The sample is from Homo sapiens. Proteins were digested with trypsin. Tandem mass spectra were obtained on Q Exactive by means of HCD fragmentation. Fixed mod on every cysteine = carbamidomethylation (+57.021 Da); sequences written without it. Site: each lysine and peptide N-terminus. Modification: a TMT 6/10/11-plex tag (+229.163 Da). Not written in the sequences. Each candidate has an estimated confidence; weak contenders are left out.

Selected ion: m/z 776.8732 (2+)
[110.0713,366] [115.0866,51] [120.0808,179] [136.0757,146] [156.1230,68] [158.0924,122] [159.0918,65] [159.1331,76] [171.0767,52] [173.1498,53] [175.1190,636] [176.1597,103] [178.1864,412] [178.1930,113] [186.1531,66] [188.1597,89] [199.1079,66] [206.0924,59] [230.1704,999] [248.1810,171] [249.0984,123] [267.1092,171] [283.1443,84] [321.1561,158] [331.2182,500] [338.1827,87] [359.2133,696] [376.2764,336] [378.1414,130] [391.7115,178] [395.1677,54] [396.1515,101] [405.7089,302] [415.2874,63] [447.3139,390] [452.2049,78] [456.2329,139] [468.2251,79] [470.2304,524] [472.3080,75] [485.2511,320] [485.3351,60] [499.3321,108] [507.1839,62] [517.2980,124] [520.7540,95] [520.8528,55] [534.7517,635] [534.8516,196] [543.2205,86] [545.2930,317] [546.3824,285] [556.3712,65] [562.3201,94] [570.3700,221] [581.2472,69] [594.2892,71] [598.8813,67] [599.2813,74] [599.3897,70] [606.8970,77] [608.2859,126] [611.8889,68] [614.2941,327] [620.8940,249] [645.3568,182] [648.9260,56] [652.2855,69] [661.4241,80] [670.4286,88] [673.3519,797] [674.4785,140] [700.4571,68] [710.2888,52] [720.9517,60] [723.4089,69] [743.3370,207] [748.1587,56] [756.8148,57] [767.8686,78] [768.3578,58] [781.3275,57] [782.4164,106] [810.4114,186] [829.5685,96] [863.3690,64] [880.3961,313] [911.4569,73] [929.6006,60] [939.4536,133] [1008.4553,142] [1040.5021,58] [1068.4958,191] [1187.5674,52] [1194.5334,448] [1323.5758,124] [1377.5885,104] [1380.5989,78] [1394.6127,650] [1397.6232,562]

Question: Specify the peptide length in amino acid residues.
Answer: 9 residues in total.

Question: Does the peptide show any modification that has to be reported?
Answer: No, none.

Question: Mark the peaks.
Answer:
mz,ion
175.1190,y1 +R
338.1827,y2 +Y
485.2511,y3 +F
614.2941,y4 +E
743.3370,y5 +E
880.3961,y6 +H
1008.4553,y7 +Q
1194.5334,y8 +W
359.2133,b1 +E
545.2930,b2 +W
673.3519,b3 +Q
810.4114,b4 +H
405.7089,b4^2
939.4536,b5 +E
470.2304,b5^2
1068.4958,b6 +E
534.7517,b6^2
608.2859,b7^2 +F
158.0924,y1-17
321.1561,y2-17
468.2251,y3-17
863.3690,y6-17
599.2813,b7-18^2
331.2182,a1
517.2980,a2
645.3568,a3
782.4164,a4
911.4569,a5
1040.5021,a6
767.8686,parent-18^2
768.3578,parent-17^2
249.0984,int HE-18
267.1092,int HE
378.1414,int HEE-18
395.1677,int QHE
396.1515,int HEE
452.2049,int WQH
543.2205,int HEEF
581.2472,int WQHE
110.0713,immonium H
120.0808,immonium F
136.0757,immonium Y
159.0918,immonium W
230.1704,tag ion

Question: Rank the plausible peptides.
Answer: EWQHEEFYR
Confidence: 99%
Competing matches: none

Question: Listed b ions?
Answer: b1, b2, b3, b4, b5, b6 and b7.

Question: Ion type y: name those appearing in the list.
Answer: y1, y2, y3, y4, y5, y6, y7 and y8.